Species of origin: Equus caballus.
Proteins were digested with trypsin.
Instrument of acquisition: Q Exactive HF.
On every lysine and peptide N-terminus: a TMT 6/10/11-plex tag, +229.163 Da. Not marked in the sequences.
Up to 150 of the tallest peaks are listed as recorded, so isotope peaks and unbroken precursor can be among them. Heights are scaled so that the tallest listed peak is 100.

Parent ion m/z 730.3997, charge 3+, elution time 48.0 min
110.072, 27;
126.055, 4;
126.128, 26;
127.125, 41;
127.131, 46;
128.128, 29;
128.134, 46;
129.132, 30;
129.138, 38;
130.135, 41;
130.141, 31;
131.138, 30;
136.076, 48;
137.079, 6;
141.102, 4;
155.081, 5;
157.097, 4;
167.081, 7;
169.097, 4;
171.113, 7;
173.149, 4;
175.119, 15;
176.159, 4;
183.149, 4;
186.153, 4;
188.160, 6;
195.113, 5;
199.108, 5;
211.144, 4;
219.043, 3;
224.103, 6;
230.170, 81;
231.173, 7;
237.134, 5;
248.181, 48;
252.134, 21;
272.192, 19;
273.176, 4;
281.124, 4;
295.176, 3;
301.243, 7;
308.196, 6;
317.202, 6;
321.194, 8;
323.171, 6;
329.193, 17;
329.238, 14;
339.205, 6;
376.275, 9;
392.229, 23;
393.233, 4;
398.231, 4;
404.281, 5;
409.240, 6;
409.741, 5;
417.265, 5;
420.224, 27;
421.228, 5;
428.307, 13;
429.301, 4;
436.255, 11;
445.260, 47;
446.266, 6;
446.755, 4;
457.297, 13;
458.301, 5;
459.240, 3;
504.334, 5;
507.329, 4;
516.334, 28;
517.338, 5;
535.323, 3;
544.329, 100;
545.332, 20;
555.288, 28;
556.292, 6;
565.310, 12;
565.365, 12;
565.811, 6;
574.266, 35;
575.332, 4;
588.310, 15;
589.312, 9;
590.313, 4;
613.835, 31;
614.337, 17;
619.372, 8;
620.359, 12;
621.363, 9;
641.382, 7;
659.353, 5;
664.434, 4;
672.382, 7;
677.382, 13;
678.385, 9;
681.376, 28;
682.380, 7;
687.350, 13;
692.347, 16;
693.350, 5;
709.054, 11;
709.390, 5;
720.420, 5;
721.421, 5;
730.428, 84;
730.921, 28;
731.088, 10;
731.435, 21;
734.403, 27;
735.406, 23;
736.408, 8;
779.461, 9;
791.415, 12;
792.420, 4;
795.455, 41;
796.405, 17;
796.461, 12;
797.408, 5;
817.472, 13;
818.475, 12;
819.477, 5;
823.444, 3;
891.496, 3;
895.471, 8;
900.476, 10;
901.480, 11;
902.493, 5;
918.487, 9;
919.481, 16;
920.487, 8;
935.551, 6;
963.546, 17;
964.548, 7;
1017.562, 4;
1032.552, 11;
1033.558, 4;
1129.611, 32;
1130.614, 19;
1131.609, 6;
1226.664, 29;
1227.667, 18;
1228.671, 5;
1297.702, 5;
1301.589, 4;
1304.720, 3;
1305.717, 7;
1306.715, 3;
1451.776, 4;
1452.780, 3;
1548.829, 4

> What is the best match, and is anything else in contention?
SQVPPGPAPPLQVHPEGPR
Confidence: confident, 99%
Not ruled out: none close

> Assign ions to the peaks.
- y1, 175.119
- y3, 329.193
- y5, 555.288
- y6, 692.347
- y7, 791.415
- y8, 919.481
- y9, 1032.552
- y10, 1129.611
- y10 2+, 565.310
- y11, 1226.664
- y11 2+, 613.835
- y12, 1297.702
- y14, 1451.776
- y15, 1548.829
- y16 2+, 823.444
- b1, 317.202
- b2, 445.260
- b3, 544.329
- b4, 641.382
- b6, 795.455
- b8, 963.546
- b5-H2O, 720.420
- a2, 417.265
- a3, 516.334
- a8, 935.551
- int PA-CO, 141.102
- int PG, 155.081
- int PA, 169.097
- int PL-CO, 183.149
- int PP, 195.113
- int PL, 211.144
- int VH, 237.134
- int PPG, 252.134
- int PPL, 308.196
- int PGPA, 323.171
- int PLQ, 339.205
- int PPGPA, 420.224
- int PPLQ, 436.255
- int PPLQV, 535.323
- int PLQVH, 575.332
- int PPLQVH, 672.382
- H immonium, 110.072
- cleaved tag, 230.170
- reporter, 126.128
- reporter, 127.125
- reporter, 127.131
- reporter, 128.128
- reporter, 128.134
- reporter, 129.132
- reporter, 129.138
- reporter, 130.135
- reporter, 130.141
- reporter, 131.138
- cleaved tag iso1, 231.173
- int PPGPA iso1, 421.228
- b2 iso1, 446.266
- a3 iso1, 517.338
- b3 iso1, 545.332
- y5 iso1, 556.292
- y10 2+ iso1, 565.811
- y11 2+ iso1, 614.337
- y6 iso1, 693.350
- y7 iso1, 792.420
- b6 iso1, 796.461
- y8 iso1, 920.487
- b8 iso1, 964.548
- y9 iso1, 1033.558
- y10 iso1, 1130.614
- y10 iso2, 1131.609
- y11 iso1, 1227.667
- y11 iso2, 1228.671
- y14 iso1, 1452.780